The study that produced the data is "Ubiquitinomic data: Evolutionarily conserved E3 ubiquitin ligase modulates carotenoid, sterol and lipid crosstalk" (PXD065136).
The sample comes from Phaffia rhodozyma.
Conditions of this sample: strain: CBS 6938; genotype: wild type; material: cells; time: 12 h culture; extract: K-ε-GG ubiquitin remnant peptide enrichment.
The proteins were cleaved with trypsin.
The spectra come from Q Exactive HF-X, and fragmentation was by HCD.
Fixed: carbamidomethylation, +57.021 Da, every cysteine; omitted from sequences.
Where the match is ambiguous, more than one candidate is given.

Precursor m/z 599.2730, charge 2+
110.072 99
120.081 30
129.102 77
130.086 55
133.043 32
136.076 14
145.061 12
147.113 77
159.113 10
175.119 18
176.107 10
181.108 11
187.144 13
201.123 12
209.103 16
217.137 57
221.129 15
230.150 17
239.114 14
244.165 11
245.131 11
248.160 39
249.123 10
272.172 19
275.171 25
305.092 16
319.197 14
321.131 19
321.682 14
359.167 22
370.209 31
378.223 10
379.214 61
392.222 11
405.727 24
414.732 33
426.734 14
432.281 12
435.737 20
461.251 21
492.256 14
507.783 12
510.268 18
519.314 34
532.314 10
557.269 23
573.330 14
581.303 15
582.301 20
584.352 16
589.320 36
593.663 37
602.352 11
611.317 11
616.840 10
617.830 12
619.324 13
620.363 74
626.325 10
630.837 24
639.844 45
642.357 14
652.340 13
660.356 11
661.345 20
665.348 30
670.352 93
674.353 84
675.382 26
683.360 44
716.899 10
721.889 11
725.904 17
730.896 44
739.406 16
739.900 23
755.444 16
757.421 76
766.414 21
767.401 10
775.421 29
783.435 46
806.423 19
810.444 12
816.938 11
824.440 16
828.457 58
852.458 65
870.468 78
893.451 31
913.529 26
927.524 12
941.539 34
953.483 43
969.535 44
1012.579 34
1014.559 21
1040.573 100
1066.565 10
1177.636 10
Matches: {"SGCSMTLWGAK": "90%"}
Modified residues: only the fixed ones | Molecular formula: C50H80N14O16S2 | Precursor error: -0.3 ppm | Explained intensity: 15% | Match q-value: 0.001 | Observed mass: 1196.531 Da
Fragment annotation:
m/z 147.113: y1
m/z 129.102: y1-H2O
m/z 130.086: y1-NH3
m/z 133.043: immonium C(cam)
m/z 893.451: y8
m/z 675.382: y6
m/z 275.171: y3
m/z 461.251: y4
m/z 806.423: y7
m/z 305.092: b3
m/z 145.061: b2
m/z 201.123: y2-NH3
Likely also present: SDRPTLLSVAHTSLATK (3+), giving y2 248.160, y3 319.197, b3 359.167, y4 432.281, y5 519.314, b5 557.269, y6 620.363, b6 670.352, y7 757.421, b7 783.435, y8 828.457, b8 870.468, y9 927.524, b9 969.535, y10 1014.559, b10 1040.573, b11 1177.636